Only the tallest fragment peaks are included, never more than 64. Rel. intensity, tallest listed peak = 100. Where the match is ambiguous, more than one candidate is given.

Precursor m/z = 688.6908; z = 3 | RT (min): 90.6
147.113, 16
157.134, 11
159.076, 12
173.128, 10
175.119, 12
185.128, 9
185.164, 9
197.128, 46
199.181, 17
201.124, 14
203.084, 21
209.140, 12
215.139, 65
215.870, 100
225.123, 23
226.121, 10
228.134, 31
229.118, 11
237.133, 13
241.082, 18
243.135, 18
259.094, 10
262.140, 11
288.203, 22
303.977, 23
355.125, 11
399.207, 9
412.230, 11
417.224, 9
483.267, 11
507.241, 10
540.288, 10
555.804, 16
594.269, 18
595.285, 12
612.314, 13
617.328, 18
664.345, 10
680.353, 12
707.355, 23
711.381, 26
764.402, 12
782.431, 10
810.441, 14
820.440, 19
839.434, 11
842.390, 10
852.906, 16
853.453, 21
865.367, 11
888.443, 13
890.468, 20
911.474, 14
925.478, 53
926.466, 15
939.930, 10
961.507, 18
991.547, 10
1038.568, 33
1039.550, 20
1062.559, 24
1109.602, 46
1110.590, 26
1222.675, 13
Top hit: ELEENLNIAIDVVEAHQK 0.99
Modified residues: none
Elemental formula: C89H146N24O32
Error: -1.4 ppm
Bonds covered: 12 of 17
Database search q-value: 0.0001
Protein match: Ataxin-10 (ATXN10, Q2TBW0)
Order not fixed by the main ion series: E1-L2, N5-N7, H16-Q17
Fragment matches: 215.139 [a2] | 925.478 [y8] | 1109.602 [y10] | 1038.568 [y9] | 711.381 [y6] | 225.123 [b2-H2O] | 243.135 [b2] | 147.113 [y1] | 911.474 [y16++] | 810.441 [y7] | 612.314 [y5] | 1222.675 [y11] | 595.285 [y5-NH3] | 483.267 [y4] | 412.230 [y3] | 782.431 [y14++] | 842.390 [b7]

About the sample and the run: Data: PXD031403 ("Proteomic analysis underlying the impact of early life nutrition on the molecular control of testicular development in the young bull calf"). Taxon: Bos taurus. Conditions of this sample: material: testes parenchyma. Protein cleavage by trypsin. The instrument was Q Exactive, and the fragmentation method was HCD.